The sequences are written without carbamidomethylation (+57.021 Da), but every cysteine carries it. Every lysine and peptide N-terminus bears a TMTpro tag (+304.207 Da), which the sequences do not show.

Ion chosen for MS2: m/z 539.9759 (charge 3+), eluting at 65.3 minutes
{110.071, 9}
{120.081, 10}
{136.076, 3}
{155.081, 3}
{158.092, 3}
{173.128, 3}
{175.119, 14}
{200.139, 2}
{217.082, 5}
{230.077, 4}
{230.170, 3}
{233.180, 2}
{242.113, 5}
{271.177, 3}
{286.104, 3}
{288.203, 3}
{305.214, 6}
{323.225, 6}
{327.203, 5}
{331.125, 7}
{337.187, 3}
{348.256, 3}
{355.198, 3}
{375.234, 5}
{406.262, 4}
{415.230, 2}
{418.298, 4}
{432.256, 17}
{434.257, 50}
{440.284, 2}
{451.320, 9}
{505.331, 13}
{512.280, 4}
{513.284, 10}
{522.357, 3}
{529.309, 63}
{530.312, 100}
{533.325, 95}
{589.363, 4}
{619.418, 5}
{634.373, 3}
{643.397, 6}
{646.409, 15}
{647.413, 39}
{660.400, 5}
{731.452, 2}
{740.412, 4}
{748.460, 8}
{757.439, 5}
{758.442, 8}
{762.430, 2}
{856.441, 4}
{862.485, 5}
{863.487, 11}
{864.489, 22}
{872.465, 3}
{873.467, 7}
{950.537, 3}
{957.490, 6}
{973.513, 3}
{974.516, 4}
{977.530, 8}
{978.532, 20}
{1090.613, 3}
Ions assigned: 155.081 (internal PG); 158.092 (y(1)-NH3); 175.119 (y(1)); 217.082 (internal TD); 230.077 (internal DN); 242.113 (internal PGS); 271.177 (y(2)-NH3); 288.203 (y(2)); 305.214 (intact tag); 331.125 (internal TDN); 355.198 (internal LPGS); 375.234 (y(3)); 406.262 (a(1)); 415.230 (y(4)-NH3); 432.256 (y(4)); 434.257 (b(1)); 505.331 (a(2)); 512.280 (y(5)-NH3); 529.309 (y(5)); 533.325 (b(2)); 646.409 (b(3)); 862.485 (b(5))
Best hit: EVITDNLPGSIR, probability 0.99
Modifications: only the fixed ones
Chemical formula: C64[13C]7H121N17[15N]2O23
Theoretical neutral mass: 1616.9058 Da
Cleavages seen: 9 of 11
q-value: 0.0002
From protein: Vesicular inhibitory amino acid transporter (Slc32a1, O35458)
Measured neutral mass: 1616.906 Da
Residues whose order the peaks leave open: T4-D5, N6-L7

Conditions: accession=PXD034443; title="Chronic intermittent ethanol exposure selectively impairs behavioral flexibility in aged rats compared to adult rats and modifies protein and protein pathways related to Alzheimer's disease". Biological source: Rattus norvegicus. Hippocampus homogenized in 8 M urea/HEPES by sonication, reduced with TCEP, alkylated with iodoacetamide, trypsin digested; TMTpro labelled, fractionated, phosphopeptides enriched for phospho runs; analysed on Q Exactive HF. The enzyme used for digestion was trypsin. Run on Q Exactive HF.